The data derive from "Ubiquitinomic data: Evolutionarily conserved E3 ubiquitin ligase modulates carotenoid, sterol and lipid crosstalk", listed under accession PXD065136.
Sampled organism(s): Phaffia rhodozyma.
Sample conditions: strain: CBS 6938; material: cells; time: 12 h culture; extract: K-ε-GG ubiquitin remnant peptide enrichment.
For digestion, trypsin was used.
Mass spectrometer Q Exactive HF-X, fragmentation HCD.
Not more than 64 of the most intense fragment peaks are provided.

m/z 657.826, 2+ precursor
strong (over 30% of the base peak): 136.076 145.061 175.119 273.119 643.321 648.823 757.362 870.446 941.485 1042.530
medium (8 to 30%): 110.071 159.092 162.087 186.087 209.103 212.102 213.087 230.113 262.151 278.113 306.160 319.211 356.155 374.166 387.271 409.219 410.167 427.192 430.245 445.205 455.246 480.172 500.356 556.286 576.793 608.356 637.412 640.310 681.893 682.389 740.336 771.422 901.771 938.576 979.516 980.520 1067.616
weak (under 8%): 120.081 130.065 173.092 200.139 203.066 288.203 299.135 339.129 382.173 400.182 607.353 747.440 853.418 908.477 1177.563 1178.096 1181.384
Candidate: SGQTALNSFFSR
Confidence in the match: secure, 99%
Mods: none
Chemical formula: C57H87N17O19
Calculated mass: 1313.6364 Da
Explained intensity: 61%
Backbone bonds with an ion: 10 of 11
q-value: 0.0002
From protein: eIF-2-alpha kinase activator GCN1 (A0A0F7SIM3)
Protein positions: 299-310
Measured neutral mass: 1313.637 Da
Explained peaks: y1 = 175.12; y2 = 262.15; y3 = 409.22; y4 = 556.29; y5 = 643.32; y6 = 757.36; y7 = 870.45; y8 = 941.49; y9 = 1042.53; b2 = 145.06; b3 = 273.12; b4 = 374.17; b5 = 445.21; y6-NH3 = 740.34; y7-NH3 = 853.42; y10-H2O 2+ = 576.79; b4-H2O = 356.16; b5-H2O = 427.19; precursor-H2O 2+ = 648.82; internal TA = 173.09; internal GQ = 186.09; internal QT-H2O = 212.10; internal QT = 230.11; internal SFF = 382.17; F immonium = 120.08